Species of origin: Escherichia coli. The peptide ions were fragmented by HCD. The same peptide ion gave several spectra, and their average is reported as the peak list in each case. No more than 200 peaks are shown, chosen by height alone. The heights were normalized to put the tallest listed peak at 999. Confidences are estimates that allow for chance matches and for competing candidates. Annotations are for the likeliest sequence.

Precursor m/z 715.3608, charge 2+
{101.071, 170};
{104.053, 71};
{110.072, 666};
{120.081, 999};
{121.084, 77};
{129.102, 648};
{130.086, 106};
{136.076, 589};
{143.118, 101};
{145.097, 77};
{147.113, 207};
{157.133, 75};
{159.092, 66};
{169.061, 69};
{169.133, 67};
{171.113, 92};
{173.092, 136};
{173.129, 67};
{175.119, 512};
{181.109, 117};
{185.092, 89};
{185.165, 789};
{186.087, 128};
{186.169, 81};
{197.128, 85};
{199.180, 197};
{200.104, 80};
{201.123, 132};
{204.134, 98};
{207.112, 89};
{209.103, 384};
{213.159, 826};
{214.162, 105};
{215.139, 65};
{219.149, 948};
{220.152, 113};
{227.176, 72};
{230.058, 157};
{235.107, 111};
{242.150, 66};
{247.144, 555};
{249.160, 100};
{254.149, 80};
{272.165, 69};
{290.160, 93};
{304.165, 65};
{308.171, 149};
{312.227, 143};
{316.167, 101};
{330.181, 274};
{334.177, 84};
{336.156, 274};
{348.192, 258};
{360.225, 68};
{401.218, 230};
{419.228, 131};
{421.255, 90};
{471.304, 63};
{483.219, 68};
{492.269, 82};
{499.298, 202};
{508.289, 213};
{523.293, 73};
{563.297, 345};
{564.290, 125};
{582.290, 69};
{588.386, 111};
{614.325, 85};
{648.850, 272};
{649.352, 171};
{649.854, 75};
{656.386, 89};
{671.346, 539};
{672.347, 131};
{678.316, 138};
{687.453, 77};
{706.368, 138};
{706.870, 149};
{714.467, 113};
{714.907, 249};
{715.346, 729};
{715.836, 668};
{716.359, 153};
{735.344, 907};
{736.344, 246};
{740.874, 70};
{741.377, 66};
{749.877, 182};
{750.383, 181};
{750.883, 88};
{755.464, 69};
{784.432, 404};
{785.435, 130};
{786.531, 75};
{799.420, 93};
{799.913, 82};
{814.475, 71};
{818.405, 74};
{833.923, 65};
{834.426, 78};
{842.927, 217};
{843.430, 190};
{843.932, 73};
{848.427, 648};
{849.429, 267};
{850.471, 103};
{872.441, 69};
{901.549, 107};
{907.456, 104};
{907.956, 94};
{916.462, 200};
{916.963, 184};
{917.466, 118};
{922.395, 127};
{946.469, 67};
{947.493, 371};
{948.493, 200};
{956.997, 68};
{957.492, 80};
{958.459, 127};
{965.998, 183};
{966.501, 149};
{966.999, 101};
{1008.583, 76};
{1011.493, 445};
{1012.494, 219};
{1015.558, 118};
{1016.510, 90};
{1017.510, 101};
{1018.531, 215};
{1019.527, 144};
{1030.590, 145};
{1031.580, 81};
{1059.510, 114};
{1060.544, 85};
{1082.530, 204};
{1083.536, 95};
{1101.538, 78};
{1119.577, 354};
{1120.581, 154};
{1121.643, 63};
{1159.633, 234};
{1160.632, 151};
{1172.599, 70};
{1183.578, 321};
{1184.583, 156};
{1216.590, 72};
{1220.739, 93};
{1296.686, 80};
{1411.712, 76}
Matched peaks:
mz,ion
175.119,y1
563.297,y5
735.344,y7
848.427,y8
1082.530,y10
1183.578,y11
247.144,b2
348.192,b3
419.228,b4
582.290,b5
330.181,b3-H2O
401.218,b4-H2O
219.149,a2
254.149,internal-VTA-H2O
272.165,internal-VTA
334.177,internal-YLG
336.156,internal-TAY
104.053,imm(M)
120.081,imm(F)
136.076,imm(Y)
121.084,imm(F) iso1
220.152,a2 iso1
736.344,y7 iso1
849.429,y8 iso1
1083.536,y10 iso1
1184.583,y11 iso1
Potential peptides:
  FVTAYLGDAG(+15.99)MLR	0.98
Mods: oxidation on G10; Calculated monoisotopic mass: 1428.7071 Da; Cleavages seen: 7 of 12; Taxon: Escherichia coli; Order taken from the database: F1-V2, G7-D8, A9-L12